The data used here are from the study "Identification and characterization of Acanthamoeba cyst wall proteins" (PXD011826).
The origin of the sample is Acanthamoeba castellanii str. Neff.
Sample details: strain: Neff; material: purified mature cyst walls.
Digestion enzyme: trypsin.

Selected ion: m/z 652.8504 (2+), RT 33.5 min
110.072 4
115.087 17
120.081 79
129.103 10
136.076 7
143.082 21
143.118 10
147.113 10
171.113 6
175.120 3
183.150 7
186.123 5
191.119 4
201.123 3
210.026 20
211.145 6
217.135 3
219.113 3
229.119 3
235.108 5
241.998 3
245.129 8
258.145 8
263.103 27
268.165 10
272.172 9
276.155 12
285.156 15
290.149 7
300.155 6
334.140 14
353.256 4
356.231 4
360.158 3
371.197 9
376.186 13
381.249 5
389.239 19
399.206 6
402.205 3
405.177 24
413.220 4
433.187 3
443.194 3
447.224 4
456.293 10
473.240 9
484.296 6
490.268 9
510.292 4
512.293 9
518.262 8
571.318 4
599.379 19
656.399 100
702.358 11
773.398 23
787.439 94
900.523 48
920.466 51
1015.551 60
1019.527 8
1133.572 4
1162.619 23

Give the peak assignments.
y1 147.113
y2 276.155
y3 389.239
y5 599.379
y6 656.399
y7 787.439
y8 900.523
y9 1015.551
y10 1162.619
b2 143.082
b3 290.149
b4 405.177
b5 518.262
y1-H2O 129.103
y2-H2O 258.145
a2 115.087
a5 490.268
internal PI-CO 183.150
internal AF-CO 191.119
internal DL-CO 201.123
internal PI 211.145
internal AF 219.113
internal DL 229.119
internal FD-CO 235.108
internal FD 263.103
internal GPI 268.165
internal AFD 334.140
internal DLM 360.158
internal FDL 376.186
internal GPII 381.249
internal LMGP 399.206
internal AFDL 447.224
imm(F) 120.081

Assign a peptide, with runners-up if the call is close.
- AAFDLMGPIIEK (confidence 99%)